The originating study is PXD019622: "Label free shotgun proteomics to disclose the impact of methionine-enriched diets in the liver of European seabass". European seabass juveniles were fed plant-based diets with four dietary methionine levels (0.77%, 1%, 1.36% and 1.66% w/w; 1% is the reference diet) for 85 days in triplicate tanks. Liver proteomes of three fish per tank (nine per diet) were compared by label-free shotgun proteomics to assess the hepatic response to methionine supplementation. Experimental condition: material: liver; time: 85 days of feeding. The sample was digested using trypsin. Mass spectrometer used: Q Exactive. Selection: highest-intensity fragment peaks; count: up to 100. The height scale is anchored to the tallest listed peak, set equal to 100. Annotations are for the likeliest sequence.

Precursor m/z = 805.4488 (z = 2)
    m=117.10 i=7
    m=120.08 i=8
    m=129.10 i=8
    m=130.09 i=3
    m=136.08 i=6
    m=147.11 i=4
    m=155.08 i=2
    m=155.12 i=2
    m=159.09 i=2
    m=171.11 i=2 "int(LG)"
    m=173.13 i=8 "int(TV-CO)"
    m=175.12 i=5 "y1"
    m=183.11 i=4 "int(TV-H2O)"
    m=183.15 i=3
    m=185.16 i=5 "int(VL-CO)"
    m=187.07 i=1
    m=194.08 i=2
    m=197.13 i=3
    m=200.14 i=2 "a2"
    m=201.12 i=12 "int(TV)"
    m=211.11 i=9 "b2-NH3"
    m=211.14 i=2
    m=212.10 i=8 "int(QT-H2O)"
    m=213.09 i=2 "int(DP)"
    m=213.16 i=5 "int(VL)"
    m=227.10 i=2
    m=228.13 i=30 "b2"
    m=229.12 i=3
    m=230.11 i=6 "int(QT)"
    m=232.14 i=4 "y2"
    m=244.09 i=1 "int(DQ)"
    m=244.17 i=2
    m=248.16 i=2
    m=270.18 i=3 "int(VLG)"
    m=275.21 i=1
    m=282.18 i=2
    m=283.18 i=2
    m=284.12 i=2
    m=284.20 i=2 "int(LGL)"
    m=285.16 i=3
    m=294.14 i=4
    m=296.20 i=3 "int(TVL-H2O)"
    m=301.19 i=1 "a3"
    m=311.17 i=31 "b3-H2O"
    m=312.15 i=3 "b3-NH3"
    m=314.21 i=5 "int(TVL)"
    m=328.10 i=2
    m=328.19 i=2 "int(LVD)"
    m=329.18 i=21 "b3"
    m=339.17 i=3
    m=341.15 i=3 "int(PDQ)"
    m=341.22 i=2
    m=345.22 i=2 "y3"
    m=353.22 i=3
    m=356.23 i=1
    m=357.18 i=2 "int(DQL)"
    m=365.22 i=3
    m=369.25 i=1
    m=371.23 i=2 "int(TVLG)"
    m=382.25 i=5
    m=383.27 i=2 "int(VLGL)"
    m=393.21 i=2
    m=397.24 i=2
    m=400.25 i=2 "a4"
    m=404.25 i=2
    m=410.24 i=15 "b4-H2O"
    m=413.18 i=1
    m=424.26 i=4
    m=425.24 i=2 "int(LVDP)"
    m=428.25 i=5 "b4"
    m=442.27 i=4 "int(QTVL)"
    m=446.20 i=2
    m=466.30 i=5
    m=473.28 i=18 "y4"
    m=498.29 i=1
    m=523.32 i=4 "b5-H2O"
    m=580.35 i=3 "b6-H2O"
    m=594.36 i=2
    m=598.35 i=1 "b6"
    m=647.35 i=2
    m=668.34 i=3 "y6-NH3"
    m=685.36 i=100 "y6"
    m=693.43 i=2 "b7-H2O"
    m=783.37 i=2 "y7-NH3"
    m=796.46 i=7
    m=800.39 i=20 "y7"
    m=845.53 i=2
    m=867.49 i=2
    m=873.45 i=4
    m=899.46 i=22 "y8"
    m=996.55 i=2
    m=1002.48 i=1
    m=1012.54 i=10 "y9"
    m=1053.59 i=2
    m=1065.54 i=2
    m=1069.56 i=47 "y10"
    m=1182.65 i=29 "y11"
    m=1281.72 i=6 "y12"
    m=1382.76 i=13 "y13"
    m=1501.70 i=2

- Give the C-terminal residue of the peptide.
  The residue is arginine (R).

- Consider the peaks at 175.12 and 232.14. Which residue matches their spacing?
  The two peaks differ by 57.02; this matches glycine (G), residue mass 57.02.

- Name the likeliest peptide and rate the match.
  1. VQTVLGLVDPDQLGR	0.99